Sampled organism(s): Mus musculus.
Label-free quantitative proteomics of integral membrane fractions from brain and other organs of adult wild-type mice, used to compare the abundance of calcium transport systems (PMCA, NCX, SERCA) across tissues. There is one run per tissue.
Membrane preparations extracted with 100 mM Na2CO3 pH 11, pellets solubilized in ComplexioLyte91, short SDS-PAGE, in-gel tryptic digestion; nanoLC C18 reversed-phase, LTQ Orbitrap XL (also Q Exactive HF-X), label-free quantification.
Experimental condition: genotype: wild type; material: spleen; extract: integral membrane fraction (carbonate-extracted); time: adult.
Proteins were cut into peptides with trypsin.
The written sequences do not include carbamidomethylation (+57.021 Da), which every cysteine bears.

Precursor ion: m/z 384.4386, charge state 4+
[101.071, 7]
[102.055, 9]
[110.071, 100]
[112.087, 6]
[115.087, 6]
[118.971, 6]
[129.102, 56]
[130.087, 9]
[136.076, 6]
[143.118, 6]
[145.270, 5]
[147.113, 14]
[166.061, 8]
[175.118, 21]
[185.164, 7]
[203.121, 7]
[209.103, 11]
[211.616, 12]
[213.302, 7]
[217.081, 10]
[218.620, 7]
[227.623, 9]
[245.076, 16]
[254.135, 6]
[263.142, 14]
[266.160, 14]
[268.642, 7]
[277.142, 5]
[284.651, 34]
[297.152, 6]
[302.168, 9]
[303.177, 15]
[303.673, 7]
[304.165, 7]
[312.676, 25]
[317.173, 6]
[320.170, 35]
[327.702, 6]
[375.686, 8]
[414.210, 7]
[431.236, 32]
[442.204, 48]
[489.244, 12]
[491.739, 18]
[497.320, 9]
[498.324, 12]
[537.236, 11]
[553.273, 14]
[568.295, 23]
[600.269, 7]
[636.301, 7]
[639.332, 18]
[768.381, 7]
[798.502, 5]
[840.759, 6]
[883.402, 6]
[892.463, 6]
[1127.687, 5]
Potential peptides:
#1 HKSEAVDEAHQQR [confident]
Chemical formula: C62H99N23O23
Monoisotopic mass: 1533.7284 Da
Precursor mass error: -2.0 ppm
Matched intensity: 58%
Bond coverage: 9 of 12
Protein match: H-2 class I histocompatibility antigen, D-37 alpha chain (H2-T23, P06339)
Position in protein: 165-177
Neutral mass: 1533.725 Da
Residues whose order the peaks leave open: H1-K2, S3-A5
Peak annotations:
[101.071, 7] = imm. Q
[102.055, 9] = imm. E
[110.071, 100] = imm. H
[112.087, 6] = imm. R-NH3
[115.087, 6] = none
[118.971, 6] = none
[129.102, 56] = none
[130.087, 9] = none
[136.076, 6] = none
[143.118, 6] = none
[145.270, 5] = none
[147.113, 14] = none
[166.061, 8] = none
[175.118, 21] = y1
[185.164, 7] = none
[203.121, 7] = none
[209.103, 11] = internal-AH
[211.616, 12] = none
[213.302, 7] = none
[217.081, 10] = internal-SE
[218.620, 7] = none
[227.623, 9] = none
[245.076, 16] = internal-DE
[254.135, 6] = none
[263.142, 14] = none
[266.160, 14] = b2
[268.642, 7] = none
[277.142, 5] = b5²⁺
[284.651, 34] = y4²⁺
[297.152, 6] = none
[302.168, 9] = none
[303.177, 15] = y2
[303.673, 7] = none
[304.165, 7] = none
[312.676, 25] = none
[317.173, 6] = none
[320.170, 35] = y5²⁺
[327.702, 6] = none
[375.686, 8] = y6-H2O²⁺
[414.210, 7] = y3-NH3
[431.236, 32] = y3
[442.204, 48] = y7²⁺
[489.244, 12] = none
[491.739, 18] = y8²⁺
[497.320, 9] = none
[498.324, 12] = none
[537.236, 11] = none
[553.273, 14] = b5
[568.295, 23] = y4
[600.269, 7] = none
[636.301, 7] = none
[639.332, 18] = y5
[768.381, 7] = y6
[798.502, 5] = none
[840.759, 6] = none
[883.402, 6] = y7
[892.463, 6] = none
[1127.687, 5] = none